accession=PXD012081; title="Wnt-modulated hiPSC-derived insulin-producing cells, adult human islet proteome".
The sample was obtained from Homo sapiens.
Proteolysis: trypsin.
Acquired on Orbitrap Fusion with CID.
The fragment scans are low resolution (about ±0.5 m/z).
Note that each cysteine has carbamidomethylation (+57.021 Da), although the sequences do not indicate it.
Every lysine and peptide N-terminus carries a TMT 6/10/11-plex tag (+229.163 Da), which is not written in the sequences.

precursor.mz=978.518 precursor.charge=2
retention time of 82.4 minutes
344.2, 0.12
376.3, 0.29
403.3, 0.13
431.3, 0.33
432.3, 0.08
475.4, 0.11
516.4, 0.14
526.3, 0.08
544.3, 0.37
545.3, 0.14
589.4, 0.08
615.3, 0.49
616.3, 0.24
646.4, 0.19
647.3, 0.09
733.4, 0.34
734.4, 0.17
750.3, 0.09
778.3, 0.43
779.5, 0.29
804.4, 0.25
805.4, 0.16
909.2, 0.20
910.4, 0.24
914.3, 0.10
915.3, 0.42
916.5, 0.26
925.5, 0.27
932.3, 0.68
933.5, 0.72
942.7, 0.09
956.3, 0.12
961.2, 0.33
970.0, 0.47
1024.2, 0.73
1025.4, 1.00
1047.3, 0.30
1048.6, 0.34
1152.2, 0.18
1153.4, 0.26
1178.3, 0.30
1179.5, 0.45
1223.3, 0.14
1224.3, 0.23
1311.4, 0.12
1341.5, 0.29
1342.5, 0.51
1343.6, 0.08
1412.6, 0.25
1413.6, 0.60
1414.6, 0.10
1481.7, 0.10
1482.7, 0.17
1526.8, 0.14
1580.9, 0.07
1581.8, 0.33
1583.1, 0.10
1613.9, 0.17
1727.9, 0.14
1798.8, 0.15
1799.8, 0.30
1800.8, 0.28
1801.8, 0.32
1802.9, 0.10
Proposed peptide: NSIAYMDQASGNVK
Assignment confidence: 0.99
Modified residues: only the fixed ones | Calculated monoisotopic mass: 1955.0188 Da | Intensity explained: 45% | Protein match: Collagen alpha-1(III) chain (COL3A1, P02461) | Species: Homo sapiens | Precursor neutral mass: 1955.021 Da
What each peak is:
b1: 344.2
y1: 376.3
a2: 403.3
b2: 431.3
b2 M+1: 432.3
y2: 475.4
a3: 516.4
b3-H2O: 526.3
b3: 544.3
b3 M+1: 545.3
y3: 589.4
b4: 615.3
b4 M+1: 616.3
y4: 646.4
y4 M+1: 647.3
y5: 733.4
y5 M+1: 734.4
a5: 750.3
b5: 778.3
y6: 804.4
y6 M+1: 805.4
b6: 909.2
y7: 932.3
b7: 1024.2
y8: 1047.3
b8: 1152.2
y9: 1178.3
b9: 1223.3
y10: 1341.5
y11: 1412.6
b12: 1481.7
b13: 1580.9